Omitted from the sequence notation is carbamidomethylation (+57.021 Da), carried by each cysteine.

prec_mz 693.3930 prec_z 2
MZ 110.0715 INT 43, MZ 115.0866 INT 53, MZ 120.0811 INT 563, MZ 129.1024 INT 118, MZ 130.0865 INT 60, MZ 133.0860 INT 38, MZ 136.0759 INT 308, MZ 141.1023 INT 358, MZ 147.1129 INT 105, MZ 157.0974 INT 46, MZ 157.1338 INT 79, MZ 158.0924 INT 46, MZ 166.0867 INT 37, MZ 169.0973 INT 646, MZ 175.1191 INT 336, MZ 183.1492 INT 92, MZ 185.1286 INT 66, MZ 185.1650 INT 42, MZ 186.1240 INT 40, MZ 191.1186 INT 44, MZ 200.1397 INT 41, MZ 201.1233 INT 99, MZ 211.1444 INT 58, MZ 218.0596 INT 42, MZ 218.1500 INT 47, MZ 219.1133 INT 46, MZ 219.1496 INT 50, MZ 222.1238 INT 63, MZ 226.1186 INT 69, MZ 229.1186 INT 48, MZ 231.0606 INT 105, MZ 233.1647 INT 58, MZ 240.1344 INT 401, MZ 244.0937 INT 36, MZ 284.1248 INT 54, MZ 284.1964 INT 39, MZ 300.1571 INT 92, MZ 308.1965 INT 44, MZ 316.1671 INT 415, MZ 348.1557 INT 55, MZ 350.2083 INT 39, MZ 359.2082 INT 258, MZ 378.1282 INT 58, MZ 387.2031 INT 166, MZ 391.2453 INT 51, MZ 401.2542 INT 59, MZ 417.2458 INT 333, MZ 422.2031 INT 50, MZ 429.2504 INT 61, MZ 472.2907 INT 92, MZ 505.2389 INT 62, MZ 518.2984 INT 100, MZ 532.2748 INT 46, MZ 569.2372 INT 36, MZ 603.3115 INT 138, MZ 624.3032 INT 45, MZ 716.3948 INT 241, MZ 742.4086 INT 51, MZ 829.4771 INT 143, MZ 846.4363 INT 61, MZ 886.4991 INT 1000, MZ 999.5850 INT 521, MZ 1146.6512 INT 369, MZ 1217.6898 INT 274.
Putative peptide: APAFLGLLADLER (prob. 99%)
PTMs: none; Molecular formula: C64H104N16O18; Error: -0.0 ppm; Matched intensity: 75%; Bonds covered: 10 of 12; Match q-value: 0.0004; Order not shown by the fragments: A1-P2, L11-E12
Explained peaks: imm F at 120.08 | a2 at 141.10 | internal LA-CO at 157.13 | y1-NH3 at 158.09 | b2 at 169.10 | y1 at 175.12 | internal LA at 185.13 | internal AF-CO at 191.12 | internal DL-CO at 201.12 | internal AF at 219.11 | b3-H2O at 222.12 | internal DL at 229.12 | b3 at 240.13 | internal LGL at 284.20 | internal LAD at 300.16 | internal PAF at 316.17 | a4 at 359.21 | b4 at 387.20 | y3 at 417.25 | internal PAFL at 429.25 | y4 at 532.27 | y5 at 603.31 | y6 at 716.39 | y7 at 829.48 | y8 at 886.50 | y9 at 999.59 | y10 at 1146.65 | y11 at 1217.69

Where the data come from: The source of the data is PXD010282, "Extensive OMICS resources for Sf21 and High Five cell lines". Species listed for the study: Spodoptera frugiperda and Trichoplusia ni. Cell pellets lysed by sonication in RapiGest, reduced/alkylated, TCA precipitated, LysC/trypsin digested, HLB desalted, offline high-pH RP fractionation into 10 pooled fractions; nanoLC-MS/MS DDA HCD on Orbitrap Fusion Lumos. Experimental condition: strain: Sf21; material: cells; extract: tryptic peptides, high pH reversed-phase prefractionated; method: MaxQuant Andromeda peak list, HCD FTMS. Cleavage enzyme: trypsin. Where isotope peaks gave a fragment's charge, it was converted to its singly charged m/z.